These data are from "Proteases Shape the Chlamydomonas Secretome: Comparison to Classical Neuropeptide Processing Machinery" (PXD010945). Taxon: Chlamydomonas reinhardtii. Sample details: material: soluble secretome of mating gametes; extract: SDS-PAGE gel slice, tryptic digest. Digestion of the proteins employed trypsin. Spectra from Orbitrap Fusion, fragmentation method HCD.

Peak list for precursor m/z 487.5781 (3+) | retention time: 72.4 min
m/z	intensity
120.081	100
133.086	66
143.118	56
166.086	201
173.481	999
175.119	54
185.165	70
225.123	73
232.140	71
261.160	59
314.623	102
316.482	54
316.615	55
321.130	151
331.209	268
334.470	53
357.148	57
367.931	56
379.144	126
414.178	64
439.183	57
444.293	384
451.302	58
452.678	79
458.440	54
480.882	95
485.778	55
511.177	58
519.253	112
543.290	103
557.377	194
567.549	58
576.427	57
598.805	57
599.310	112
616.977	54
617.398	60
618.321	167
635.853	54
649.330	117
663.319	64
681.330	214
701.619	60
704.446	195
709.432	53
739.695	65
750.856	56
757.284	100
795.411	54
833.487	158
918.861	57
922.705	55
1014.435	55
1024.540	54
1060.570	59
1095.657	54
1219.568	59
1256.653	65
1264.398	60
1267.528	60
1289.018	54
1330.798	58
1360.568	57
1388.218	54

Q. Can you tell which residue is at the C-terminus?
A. R, that is, arginine.

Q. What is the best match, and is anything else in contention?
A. VM(+15.99)EDHEFILVGR
Assignment confidence: near certain

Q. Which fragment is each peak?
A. 175.12 -> y1 | 232.14 -> y2 | 331.21 -> y3 | 444.29 -> y4 | 557.38 -> y5 | 704.45 -> y6 | 833.49 -> y7 | 485.78 -> y8^2+ | 543.29 -> y9^2+ | 681.33 -> y11^2+ | 314.62 -> b5^2+ | 757.28 -> b6 | 379.14 -> b6^2+ | 452.68 -> b7^2+ | 598.81 -> y10-H2O^2+ | 649.33 -> y11-CH4SO^2+ | 414.18 -> int HEF | 511.18 -> int EDHE | 120.08 -> F immonium

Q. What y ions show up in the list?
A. y1, y2, y3, y4, y5, y6, y7, y8, y9 and y11.